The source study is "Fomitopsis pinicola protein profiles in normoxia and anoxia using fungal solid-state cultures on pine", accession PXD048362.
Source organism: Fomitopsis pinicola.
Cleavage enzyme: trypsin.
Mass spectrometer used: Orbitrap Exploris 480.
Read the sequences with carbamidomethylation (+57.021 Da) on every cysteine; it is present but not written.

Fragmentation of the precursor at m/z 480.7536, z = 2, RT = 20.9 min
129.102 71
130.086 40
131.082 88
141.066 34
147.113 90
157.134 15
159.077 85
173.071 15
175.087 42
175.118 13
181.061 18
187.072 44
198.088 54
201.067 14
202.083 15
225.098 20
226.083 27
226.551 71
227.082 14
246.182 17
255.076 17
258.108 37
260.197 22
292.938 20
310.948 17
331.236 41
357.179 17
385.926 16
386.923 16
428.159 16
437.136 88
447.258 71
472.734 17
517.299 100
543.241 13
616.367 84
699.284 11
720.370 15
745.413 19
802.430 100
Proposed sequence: GTGEVGEALK [almost certain, 99%]
PTMs: none | Molecular formula: C40H69N11O16 | Mass error: +0.3 ppm | Intensity explained: 61% | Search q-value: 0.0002 | Precursor neutral mass: 959.493 Da | Stretches of unproven order: G1-T2, G6-E7
Peak identities:
129.102 71 y1-18
130.086 40 y1-17
131.082 88 a2
141.066 34 b2-18
147.113 90 y1
157.134 15 ?
159.077 85 b2
173.071 15 ?
175.087 42 ?
175.118 13 ?
181.061 18 ?
187.072 44 internal GE
198.088 54 b3-18
201.067 14 ?
202.083 15 ?
225.098 20 ?
226.083 27 ?
226.551 71 ?
227.082 14 ?
246.182 17 ?
255.076 17 ?
258.108 37 internal GEA
260.197 22 y2
292.938 20 ?
310.948 17 ?
331.236 41 y3
357.179 17 internal VGEA
385.926 16 ?
386.923 16 ?
428.159 16 ?
437.136 88 ?
447.258 71 ?
472.734 17 ?
517.299 100 y5
543.241 13 ?
616.367 84 y6
699.284 11 ?
720.370 15 ?
745.413 19 y7
802.430 100 y8